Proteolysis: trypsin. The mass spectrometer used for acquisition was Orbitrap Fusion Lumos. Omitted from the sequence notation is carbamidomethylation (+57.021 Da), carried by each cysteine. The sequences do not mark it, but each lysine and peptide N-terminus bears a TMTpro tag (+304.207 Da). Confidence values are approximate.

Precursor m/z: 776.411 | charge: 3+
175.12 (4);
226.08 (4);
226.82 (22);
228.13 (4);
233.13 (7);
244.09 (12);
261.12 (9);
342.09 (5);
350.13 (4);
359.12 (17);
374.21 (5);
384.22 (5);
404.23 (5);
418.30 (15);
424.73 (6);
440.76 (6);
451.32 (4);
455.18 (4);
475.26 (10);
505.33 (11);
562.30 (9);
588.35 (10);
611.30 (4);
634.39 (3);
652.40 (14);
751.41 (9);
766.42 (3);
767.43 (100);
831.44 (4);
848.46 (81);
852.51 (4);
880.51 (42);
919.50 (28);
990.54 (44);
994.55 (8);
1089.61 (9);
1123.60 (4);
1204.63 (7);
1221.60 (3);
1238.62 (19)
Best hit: LSFDINEDVAAPYIATGAR, probability 99%
Modifications: only the fixed ones | Molecular formula: C98[13C]7H164N24[15N]2O33 | Share of listed intensity explained: 89% | Order taken from the database: T16-A18
What each peak is: 175.12 y1; 226.08 int. NE-H2O; 228.13 int. IN; 233.13 int. PY-CO; 244.09 int. NE; 261.12 int. PY; 350.13 int. SFD; 359.12 int. NED; 374.21 int. PYI; 404.23 y4; 418.30 b1; 424.73 y8²⁺; 475.26 y5; 505.33 b2; 588.35 y6; 634.39 b3-H2O; 652.40 b3; 751.41 y7; 767.43 b4; 831.44 y8-NH3; 848.46 y8; 852.51 a5; 880.51 b5; 919.50 y9; 990.54 y10; 994.55 b6; 1089.61 y11; 1123.60 b7; 1204.63 y12; 1221.60 b8-NH3; 1238.62 b8